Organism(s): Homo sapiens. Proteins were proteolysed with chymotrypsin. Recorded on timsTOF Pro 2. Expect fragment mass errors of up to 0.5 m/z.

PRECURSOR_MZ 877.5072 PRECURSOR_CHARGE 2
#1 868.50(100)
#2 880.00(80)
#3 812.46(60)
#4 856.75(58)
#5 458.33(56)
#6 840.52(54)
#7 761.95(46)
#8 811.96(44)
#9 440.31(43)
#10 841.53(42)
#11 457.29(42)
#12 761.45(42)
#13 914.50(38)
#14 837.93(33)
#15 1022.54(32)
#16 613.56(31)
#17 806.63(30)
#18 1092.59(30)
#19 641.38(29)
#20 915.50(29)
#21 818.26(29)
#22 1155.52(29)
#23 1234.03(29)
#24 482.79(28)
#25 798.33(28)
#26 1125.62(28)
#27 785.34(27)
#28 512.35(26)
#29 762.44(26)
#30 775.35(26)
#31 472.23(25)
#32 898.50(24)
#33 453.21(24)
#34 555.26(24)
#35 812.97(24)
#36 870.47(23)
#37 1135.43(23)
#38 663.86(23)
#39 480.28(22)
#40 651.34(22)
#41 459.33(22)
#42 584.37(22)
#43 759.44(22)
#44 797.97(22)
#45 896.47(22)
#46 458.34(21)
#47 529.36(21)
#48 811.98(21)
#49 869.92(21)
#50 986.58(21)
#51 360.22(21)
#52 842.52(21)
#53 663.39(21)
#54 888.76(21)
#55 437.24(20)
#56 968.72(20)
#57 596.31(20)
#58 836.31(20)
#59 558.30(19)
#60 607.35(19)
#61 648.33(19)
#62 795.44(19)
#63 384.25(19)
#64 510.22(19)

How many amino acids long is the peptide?
It has 17 residues.

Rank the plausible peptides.
GSSKPKETVPTLAPKTL
Probability correct: 99%

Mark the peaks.
868.50 is parent-H2O²⁺; 458.33 is y4; 840.52 is y8; 761.95 is y14²⁺; 811.96 is b16²⁺; 440.31 is b5-NH3 or y4-H2O; 457.29 is b5; 914.50 is b9; 613.56 is b12²⁺; 798.33 is b8-NH3; 896.47 is b9-H2O; 529.36 is y5; 360.22 is b4